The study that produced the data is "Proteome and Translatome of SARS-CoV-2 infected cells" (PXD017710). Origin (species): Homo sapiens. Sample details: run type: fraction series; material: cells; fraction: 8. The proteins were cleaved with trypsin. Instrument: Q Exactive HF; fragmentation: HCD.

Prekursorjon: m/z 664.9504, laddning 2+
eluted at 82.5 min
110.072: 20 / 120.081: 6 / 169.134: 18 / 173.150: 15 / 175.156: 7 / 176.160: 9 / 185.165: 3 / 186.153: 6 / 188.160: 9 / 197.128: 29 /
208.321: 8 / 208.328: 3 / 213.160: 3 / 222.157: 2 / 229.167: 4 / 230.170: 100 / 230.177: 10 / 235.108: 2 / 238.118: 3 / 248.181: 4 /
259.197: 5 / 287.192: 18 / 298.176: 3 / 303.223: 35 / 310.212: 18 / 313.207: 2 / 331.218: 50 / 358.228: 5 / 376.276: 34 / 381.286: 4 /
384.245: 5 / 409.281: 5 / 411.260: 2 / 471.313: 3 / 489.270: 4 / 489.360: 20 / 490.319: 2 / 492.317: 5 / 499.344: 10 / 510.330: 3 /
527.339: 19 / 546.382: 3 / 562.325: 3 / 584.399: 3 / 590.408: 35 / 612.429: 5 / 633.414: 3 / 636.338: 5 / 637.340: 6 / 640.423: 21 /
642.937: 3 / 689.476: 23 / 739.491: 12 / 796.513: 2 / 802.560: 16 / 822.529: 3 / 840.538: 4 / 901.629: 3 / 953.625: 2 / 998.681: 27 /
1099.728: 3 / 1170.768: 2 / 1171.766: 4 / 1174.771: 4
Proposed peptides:
1. [+229.1629]-TPVIVTLK[+229.1629], probability 99%
Modified residues: a TMT 6/10/11-plex tag on the N-terminus and a TMT 6/10/11-plex tag on K8 | Elemental formula: C57[13C]8H115N11[15N]2O15 | Monoisotopic mass: 1327.8845 Da | Error: +1.3 ppm | Bonds covered: 7 of 7 | Protein match: Hypoxia up-regulated protein 1 (HYOU1, Q9Y4L1) | Protein positions: 68-75 | Organism: Homo sapiens | Neutral mass: 1327.886 Da | Order not fixed by the main ion series: none
Explained peaks: 169.134 internal-PV-CO, 185.165 internal-VI-CO, 197.128 internal-PV, 213.160 internal-VI, 230.170 whole tag, 303.223 a1, 310.212 internal-PVI, 331.218 b1, 376.276 y1, 409.281 internal-PVIV, 489.360 y2, 499.344 a3, 510.330 internal-PVIVT, 527.339 b3, 590.408 y3, 612.429 a4, 640.423 b4, 689.476 y4, 739.491 b5, 802.560 y5, 822.529 b6-H2O, 840.538 b6, 901.629 y6, 953.625 b7, 998.681 y7